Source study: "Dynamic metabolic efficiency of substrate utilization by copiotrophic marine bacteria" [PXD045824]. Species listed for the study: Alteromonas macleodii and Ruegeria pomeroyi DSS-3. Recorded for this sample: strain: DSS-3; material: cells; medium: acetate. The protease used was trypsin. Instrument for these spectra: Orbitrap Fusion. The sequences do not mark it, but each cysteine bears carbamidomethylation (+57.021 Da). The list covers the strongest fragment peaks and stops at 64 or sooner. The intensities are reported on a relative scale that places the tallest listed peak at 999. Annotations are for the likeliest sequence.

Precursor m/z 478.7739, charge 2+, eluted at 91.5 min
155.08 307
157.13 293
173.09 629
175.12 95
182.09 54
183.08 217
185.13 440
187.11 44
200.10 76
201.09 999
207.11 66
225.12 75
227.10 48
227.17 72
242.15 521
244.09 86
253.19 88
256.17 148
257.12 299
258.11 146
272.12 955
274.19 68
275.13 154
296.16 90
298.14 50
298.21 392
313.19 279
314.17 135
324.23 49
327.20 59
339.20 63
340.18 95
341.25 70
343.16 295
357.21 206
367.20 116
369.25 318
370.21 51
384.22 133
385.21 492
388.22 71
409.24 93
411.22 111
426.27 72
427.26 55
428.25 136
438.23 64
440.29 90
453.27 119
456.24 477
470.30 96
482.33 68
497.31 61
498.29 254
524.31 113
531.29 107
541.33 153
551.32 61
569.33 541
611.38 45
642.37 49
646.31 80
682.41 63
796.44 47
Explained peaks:
275.13 y3
388.22 y4
201.09 b2
272.12 b3
385.21 b4
498.29 b5
569.33 b6
682.41 b7
257.12 y3-H2O
258.11 y3-NH3
183.08 b2-H2O
367.20 b4-H2O
551.32 b6-H2O
173.09 a2
357.21 a4
470.30 a5
541.33 a6
298.21 int AIL
313.19 int ALQ
369.25 int AILA
384.22 int ALQA
426.27 int LALQ
427.26 int EAIL
Interpretation: AEAILALQAG [0.99]
Mods: none; Backbone bonds with an ion: 6 of 9; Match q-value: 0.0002; Species: Ruegeria pomeroyi; Precursor neutral mass: 955.533 Da